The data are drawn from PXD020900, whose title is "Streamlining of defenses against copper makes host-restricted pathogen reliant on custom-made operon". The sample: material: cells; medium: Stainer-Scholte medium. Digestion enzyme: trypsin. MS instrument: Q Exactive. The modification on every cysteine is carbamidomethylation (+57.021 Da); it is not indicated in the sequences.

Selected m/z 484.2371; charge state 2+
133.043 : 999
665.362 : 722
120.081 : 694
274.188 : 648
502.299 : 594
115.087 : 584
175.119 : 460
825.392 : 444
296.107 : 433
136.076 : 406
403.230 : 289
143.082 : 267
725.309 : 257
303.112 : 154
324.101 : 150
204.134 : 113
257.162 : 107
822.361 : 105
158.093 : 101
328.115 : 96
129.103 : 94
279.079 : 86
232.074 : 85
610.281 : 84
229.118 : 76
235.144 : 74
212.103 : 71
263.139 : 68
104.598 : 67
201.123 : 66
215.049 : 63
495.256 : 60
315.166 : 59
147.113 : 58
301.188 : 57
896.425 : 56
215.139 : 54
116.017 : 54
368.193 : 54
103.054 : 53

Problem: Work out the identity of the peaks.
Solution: 175.119 y1, 274.188 y2, 403.230 y3, 502.299 y4, 665.362 y5, 825.392 y6, 896.425 y7, 143.082 b2, 303.112 b3, 158.093 y1-17, 257.162 y2-17, 115.087 a2, 201.123 internal VE-28, 229.118 internal VE, 232.074 internal AC, 235.144 internal YV-28, 263.139 internal YV, 296.107 internal CY-28, 324.101 internal CY, 133.043 imm. C(cam), 136.076 imm. Y

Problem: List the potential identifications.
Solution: AACYVEVR (prob. 0.99)
Looks chimeric with: FPDDYQGK, 2+, precursor 485.22. Ions: 147.113 y1, 204.134 y2, 495.256 y4, 610.281 y5, 725.309 y6, 822.361 y7